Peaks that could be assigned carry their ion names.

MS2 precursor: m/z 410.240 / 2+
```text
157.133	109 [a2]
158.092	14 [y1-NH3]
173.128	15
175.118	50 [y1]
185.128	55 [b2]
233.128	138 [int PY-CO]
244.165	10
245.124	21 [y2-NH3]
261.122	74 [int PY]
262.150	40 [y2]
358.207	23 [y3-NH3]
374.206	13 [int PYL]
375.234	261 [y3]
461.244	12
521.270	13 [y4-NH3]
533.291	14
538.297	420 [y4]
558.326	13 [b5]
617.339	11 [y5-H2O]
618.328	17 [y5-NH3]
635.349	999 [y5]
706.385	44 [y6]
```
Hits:
1. LAPYLSR | confident
Modifications: none | Calculated mass: 818.4650 Da | Share of listed intensity explained: 98% | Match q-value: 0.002 | From protein: Bifunctional ligase/repressor BirA (birA, P06709) | Protein positions: 258-264 | Protein's organism: Escherichia coli | Measured neutral mass: 818.465 Da | Termini: one end was not made by the enzyme | Order not shown by the fragments: none

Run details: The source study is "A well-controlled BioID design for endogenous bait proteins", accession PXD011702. The material is from Homo sapiens. HCT116 cells, doxorubicin 1 µM and biotin 50 µM for 24 h, RIPA lysis, streptavidin bead enrichment of biotinylated proteins, on-bead trypsin digestion, label-free LC-MS/MS on Q Exactive (HCD). Conditions of this sample: strain: HCT116; material: cells; treatment: doxorubicin and biotin; dose: doxorubicin 1 µM; biotin 50 µM; time: 24 h; medium: McCoy's 5A with dialyzed FBS; extract: streptavidin enrichment of biotinylated proteins. Protease for the digest: trypsin. Data were collected on Q Exactive. Fragment peaks have been charge-reduced to 1+ wherever their charge could be determined.